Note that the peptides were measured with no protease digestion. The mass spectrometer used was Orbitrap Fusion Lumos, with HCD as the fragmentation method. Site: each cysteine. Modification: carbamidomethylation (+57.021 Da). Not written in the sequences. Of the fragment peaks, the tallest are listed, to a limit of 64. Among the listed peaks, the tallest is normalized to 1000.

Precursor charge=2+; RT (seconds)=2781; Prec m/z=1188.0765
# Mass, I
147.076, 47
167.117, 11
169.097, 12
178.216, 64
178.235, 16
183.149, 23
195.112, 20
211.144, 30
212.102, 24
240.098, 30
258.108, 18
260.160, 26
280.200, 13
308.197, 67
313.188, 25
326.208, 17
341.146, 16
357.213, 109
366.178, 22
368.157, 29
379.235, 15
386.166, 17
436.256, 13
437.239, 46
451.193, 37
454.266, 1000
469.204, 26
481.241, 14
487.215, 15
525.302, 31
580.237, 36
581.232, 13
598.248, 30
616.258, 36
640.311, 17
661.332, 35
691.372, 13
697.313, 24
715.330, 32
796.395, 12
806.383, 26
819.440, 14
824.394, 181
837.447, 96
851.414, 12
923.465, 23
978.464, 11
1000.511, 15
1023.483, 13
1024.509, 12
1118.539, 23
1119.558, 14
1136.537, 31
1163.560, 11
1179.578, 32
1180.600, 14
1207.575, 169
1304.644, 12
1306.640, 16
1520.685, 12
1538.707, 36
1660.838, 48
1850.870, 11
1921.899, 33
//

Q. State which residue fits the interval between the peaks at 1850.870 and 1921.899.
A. The gap amounts to 71.029; the matching residue is alanine (A) at residue mass 71.037.

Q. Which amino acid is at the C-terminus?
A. It is glutamine (Q).

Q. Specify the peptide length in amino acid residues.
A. It contains 23 residues.

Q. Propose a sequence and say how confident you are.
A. EQQTEVPSKGGSFYPGGTAPPLQ, probability 99%

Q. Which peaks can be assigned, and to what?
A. y1 at 147.076; y2 at 260.160; y3 at 357.213; y4 at 454.266; y5 at 525.302; y9 at 837.447; y10 at 1000.511; y17 at 1660.838; b2 at 258.108; b3 at 386.166; b4 at 487.215; b5 at 616.258; b6 at 715.330; b14 at 1538.707; b18 at 1850.870; b19 at 1921.899; y4-H2O at 436.256; y4-NH3 at 437.239; y9-H2O at 819.440; b2-H2O at 240.098; b3-H2O at 368.157; b4-H2O at 469.204; b5-H2O at 598.248; b6-H2O at 697.313; b14-H2O at 1520.685; p-NH3^2 at 1179.578; internal PP-CO at 167.117; internal AP at 169.097; internal PL-CO at 183.149; internal PP at 195.112; internal PL at 211.144; internal PGG at 212.102; internal PPL at 308.197; internal PSK at 313.188; internal APPL at 379.235; internal PGGTAP at 481.241

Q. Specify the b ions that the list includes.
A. b2, b3, b4, b5, b6, b14, b18 and b19.

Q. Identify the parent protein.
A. D hordein (A0A8I6WKF6, Hordeum vulgare), residues 99 to 121 (shared; other genes: 2).

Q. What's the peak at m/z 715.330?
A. m/z 715.330 is identified as b6, representing the first 6 residues (EQQTEV), charge 1+.

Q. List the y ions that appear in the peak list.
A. y1, y2, y3, y4, y5, y9, y10 and y17.